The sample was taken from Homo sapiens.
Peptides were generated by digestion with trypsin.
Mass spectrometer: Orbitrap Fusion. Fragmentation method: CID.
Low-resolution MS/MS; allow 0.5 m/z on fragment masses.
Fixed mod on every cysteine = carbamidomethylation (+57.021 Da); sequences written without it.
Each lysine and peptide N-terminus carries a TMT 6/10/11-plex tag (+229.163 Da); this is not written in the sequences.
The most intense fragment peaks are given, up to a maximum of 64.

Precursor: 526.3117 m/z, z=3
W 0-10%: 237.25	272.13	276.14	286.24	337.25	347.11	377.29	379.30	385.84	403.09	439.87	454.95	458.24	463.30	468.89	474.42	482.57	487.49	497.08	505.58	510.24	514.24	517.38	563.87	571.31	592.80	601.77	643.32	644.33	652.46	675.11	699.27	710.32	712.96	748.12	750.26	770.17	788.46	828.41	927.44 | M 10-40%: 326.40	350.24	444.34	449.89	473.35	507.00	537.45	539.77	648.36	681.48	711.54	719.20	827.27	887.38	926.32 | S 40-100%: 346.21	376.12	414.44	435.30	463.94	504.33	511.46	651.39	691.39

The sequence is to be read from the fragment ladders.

Taking the precursor at m/z 526.3117 with its charge of 3+, we get a neutral mass of 1575.913 Da.

Stepping through the y ions from the C-terminus, beginning from water plus a proton (19.018):
y1 376.12: +357.10 = K(+229.16)
y2 504.33: +128.21 = Q
y3 651.39: +147.06 = F
y4 750.26: +98.87 = V
MH+ exceeds the last y ion by 826.66, corresponding to an unresolved gap

b fragments, read from the N-terminus, starting with one proton (1.007):
b2 458.24: +457.23 = a gap, perhaps D + L/I, or E + V, or M + P, or N + N, after taking off the terminal +229.16
b3 571.31: +113.07 = L/I
b4 699.27: +127.96 = Q
b5 827.27: +128.00 = Q
b6 926.32: +99.05 = V
Difference between MH+ less water and the last b ion: 632.59 = an unresolved gap

Together the steps give <gap 457.23>LQQVFQK, with each open stretch written as its mass. L is written for L/I.

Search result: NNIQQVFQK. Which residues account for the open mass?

457.23: (tmt)-NN, 457.249 by calculation
Calculated mass 1575.914 Da; observed 1575.913 Da.

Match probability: 99%
Annotated peaks: y3 2+ 326.40, b4 2+ 350.24, y1 376.12, y1 isotope 377.29, b5 2+ 414.44, y5 2+ 439.87, b2 458.24, b6 2+ 463.94, y2 504.33, b7 2+ 537.45, b3 571.31, b8 2+ 601.77, y3 651.39, y3 isotope 652.46, b4 699.27, y4 750.26, b5 827.27, b5 isotope 828.41, b6 926.32, b6 isotope 927.44